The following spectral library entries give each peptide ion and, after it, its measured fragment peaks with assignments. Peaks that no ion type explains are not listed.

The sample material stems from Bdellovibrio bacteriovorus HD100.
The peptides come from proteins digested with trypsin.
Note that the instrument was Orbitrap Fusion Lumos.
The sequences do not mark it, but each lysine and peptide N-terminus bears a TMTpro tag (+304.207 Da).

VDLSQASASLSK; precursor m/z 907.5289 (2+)
m/z 404.284: 66 [b1]
m/z 451.321: 100 [y1]
m/z 519.307: 56 [b2]
m/z 538.353: 61 [y2]
m/z 738.469: 48 [y4]
m/z 847.486: 54 [b5]
m/z 896.534: 77 [y6]
m/z 918.526: 54 [b6]
m/z 1076.594: 72 [b8]
m/z 1163.624: 64 [b9]
m/z 1182.668: 45 [y9]
Certainty: 99%

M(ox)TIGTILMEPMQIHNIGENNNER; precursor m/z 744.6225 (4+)
m/z 357.158: 36 [int(PMQ)]
m/z 553.295: 76 [b2]
m/z 666.376: 44 [b3]
m/z 723.406: 28 [b4]
m/z 806.442: 63 [b5-H2O]
m/z 824.449: 58 [b5]
m/z 832.355: 77 [y7]
m/z 833.376: 50 [y14++]
m/z 937.529: 46 [b6]
m/z 945.434: 34 [y8]
m/z 1059.482: 71 [y9]
m/z 1196.537: 100 [y10]
m/z 1309.618: 39 [y11]
Certainty: 99%

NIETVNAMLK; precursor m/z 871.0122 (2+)
m/z 305.214: 29 [whole tag]
m/z 419.257: 64 [b1]
m/z 451.319: 100 [y1]
m/z 504.345: 21 [a2]
m/z 532.340: 40 [b2]
m/z 564.403: 56 [y2]
m/z 633.388: 7 [a3]
m/z 661.383: 67 [b3]
m/z 695.443: 33 [y3]
m/z 744.420: 9 [b4-H2O]
m/z 762.431: 57 [b4]
m/z 766.479: 34 [y4]
m/z 833.504: 14 [a5]
m/z 843.489: 15 [b5-H2O]
m/z 861.496: 45 [b5]
m/z 862.499: 52 [parent-NH3++]
m/z 880.524: 61 [y5]
m/z 975.542: 56 [b6]
m/z 979.592: 23 [y6]
m/z 1046.577: 57 [b7]
m/z 1080.639: 26 [y7]
m/z 1177.617: 57 [b8]
m/z 1209.679: 21 [y8]
m/z 1290.697: 27 [b9]
m/z 1322.770: 16 [y9]
Certainty: 99%

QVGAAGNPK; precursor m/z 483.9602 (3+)
m/z 243.109: 3 [int(AGN)]
m/z 274.690: 62 [y2++]
m/z 305.214: 9 [whole tag]
m/z 405.277: 5 [a1]
m/z 433.272: 49 [b1]
m/z 451.319: 50 [y1]
m/z 504.346: 5 [a2]
m/z 532.340: 17 [b2]
m/z 548.372: 100 [y2]
m/z 589.362: 66 [b3]
m/z 632.404: 12 [a4]
m/z 660.399: 65 [b4]
m/z 702.411: 4 [y4-NH3]
m/z 703.440: 2 [a5]
m/z 719.436: 4 [y4]
m/z 731.435: 16 [b5]
m/z 788.457: 20 [b6]
m/z 874.509: 2 [a7]
m/z 902.498: 7 [b7]
Certainty: 99%

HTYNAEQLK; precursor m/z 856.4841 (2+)
m/z 305.215: 31 [whole tag]
m/z 414.278: 42 [a1]
m/z 442.273: 100 [b1]
m/z 451.320: 71 [y1]
m/z 543.321: 36 [b2]
m/z 564.405: 50 [y2]
m/z 675.435: 10 [y3-NH3]
m/z 688.370: 11 [b3-H2O]
m/z 692.462: 32 [y3]
m/z 706.382: 25 [b3]
m/z 820.426: 48 [b4]
m/z 821.504: 22 [y4]
m/z 847.480: 46 [parent-H2O++]
m/z 863.471: 9 [a5]
m/z 891.462: 34 [b5]
m/z 892.547: 27 [y5]
m/z 1006.585: 35 [y6]
m/z 1020.509: 47 [b6]
m/z 1148.565: 50 [b7]
m/z 1169.650: 31 [y7]
m/z 1261.649: 39 [b8]
m/z 1270.699: 46 [y8]
Certainty: 99%